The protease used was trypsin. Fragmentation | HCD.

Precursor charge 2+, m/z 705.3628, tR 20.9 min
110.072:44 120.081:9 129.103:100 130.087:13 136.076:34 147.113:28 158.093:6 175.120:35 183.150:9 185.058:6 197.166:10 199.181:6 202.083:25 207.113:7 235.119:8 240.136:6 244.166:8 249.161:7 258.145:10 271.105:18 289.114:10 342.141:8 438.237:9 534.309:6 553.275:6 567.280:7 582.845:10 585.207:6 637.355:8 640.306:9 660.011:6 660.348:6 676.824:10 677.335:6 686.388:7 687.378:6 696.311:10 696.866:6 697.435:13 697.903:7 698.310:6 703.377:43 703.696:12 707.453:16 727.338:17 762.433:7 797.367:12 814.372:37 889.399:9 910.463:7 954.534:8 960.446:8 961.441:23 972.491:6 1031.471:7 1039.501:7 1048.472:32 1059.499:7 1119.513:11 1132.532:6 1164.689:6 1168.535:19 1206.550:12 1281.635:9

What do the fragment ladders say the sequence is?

The neutral mass is 1408.711 Da for the 2+ precursor at m/z 705.3628.

Beginning at water plus a proton (19.018), read the y ions from the C-terminus:
y1 147.113: +128.095 = K
y3 438.237: +291.124 = a gap that fits Q + Y (order open)
y4 567.280: +129.043 = E
y5 696.311: +129.031 = E
y6 797.367: +101.056 = T
y7 910.463: +113.096 = L/I
y8 1039.501: +129.038 = E
y9 1168.535: +129.034 = E
y10 1281.635: +113.100 = L/I
From the last y ion to the intact peptide (MH+): 128.08 = K

From these steps alone: KLEELTEE[gap 291.124]K. Leu and Ile weigh the same, so both are written L.

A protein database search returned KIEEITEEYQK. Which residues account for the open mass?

291.124 Da is YQ, whose residues add up to 291.122.
The whole peptide comes to 1408.709 Da, against 1408.711 measured.

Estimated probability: 99%
Peak assignments: 147.113 y1; 438.237 y3; 567.280 y4; 696.311 y5; 797.367 y6; 910.463 y7; 1039.501 y8; 1168.535 y9; 1281.635 y10; 972.491 b8; 129.103 y1-H2O; 130.087 y1-NH3; 258.145 y2-NH3; 136.076 imm. Y